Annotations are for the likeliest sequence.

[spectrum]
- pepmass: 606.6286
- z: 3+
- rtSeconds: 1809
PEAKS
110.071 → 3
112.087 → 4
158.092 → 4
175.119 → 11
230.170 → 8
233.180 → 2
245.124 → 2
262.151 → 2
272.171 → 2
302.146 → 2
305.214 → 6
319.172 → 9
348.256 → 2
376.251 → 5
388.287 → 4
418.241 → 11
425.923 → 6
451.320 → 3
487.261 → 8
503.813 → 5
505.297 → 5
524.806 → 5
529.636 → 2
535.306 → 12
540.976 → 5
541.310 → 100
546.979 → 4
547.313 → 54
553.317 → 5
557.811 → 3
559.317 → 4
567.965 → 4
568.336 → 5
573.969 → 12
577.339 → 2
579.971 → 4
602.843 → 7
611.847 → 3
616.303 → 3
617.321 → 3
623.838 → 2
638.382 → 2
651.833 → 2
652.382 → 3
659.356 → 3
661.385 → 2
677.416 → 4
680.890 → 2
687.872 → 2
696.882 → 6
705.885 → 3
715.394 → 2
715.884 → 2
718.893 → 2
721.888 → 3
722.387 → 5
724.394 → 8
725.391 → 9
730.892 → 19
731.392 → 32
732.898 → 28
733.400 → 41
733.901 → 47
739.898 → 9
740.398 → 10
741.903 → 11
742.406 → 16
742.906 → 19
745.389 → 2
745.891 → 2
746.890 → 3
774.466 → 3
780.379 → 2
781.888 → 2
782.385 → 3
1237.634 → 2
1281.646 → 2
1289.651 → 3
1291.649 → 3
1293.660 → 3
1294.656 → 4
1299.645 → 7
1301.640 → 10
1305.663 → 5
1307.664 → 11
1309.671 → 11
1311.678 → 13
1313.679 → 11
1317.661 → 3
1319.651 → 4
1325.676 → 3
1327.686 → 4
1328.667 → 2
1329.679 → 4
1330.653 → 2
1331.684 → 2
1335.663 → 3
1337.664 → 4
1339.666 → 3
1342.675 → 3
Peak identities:
| m/z | ion |
|---|---|
| 573.97 | precursor-H3PO4+++ |
| 418.24 | y4 |
| 175.12 | y1 |
| 319.17 | y3 |
| 487.26 | y5-H3PO4 |
| 305.21 | cleaved tag |
| 503.81 | b4-H3PO4++ |
| 568.34 | b5-H3PO4++ |
| 505.30 | b2 |
| 376.25 | b1 |
| 524.81 | y7-H3PO4++ |
| 158.09 | y1-NH3 |
| 112.09 | imm(R-NH3) |
| 616.30 | y6-H3PO4 |
| 617.32 | b5++ |
| 651.83 | b6-H3PO4++ |
| 302.15 | y3-NH3 |
| 262.15 | y2 |
| 348.26 | a1 |
| 245.12 | y2-NH3 |
Sequences that fit:
1. (tmtpro)-AES(ph)K(tmtpro)ES(ph)VGSR - 0.90
Mods: a TMTpro tag on the N-terminus, phosphorylation on S3, a TMTpro tag on K4 and phosphorylation on S6 | Mass error: +1.2 ppm | Source protein: Microtubule-associated protein 1S (MAP1S, Q66K74) | Protein positions: 470-479 | Taxon: Homo sapiens | Precursor neutral mass: 1816.864 Da

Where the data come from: Organism(s): Homo sapiens. CSK lysis, reduction/alkylation, LysC/trypsin digestion, TMTpro 16plex labelling, pooling, high pH reversed-phase fractionation, Fe-NTA phosphopeptide enrichment; nanoLC on Aurora C18, 100 min gradient, Orbitrap Exploris 480 turboTMTpro, HCD. Recorded for this sample: strain: HEC-50B; material: cells; time: 12 days culture; extract: phosphopeptides (Fe-NTA enrichment); mixed conditions: wild type and MAPK14 knockout, 2D monolayer and 3D spheroid; fraction: 1. Cleaved with trypsin. The peptide ions were fragmented by HCD; the mass spectrometer was Orbitrap Exploris 480.